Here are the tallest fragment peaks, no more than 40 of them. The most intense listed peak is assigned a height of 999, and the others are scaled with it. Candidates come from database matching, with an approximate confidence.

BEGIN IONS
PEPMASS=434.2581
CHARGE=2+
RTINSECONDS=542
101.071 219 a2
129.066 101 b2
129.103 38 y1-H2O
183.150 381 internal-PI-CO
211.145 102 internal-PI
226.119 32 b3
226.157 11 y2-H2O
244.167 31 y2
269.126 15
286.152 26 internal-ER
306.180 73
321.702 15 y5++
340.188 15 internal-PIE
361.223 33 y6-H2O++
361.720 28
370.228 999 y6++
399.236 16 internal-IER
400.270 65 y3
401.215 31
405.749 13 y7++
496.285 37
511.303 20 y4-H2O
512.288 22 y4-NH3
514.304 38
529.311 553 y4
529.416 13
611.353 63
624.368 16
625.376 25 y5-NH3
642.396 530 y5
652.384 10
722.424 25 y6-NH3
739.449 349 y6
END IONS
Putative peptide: GAPIERPK
Match confidence: 99%
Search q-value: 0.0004
Organism: Saccharomyces cerevisiae
Precursor neutral mass: 866.502 Da
Residues whose order the peaks leave open: P7-K8

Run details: The sample derives from Saccharomyces cerevisiae. Sample conditions: material: mitochondria; genotype: fmp40 deletion; method: Orbitrap Exploris 480, DDA positive mode. Protein cleavage by trypsin. Fragmented by HCD.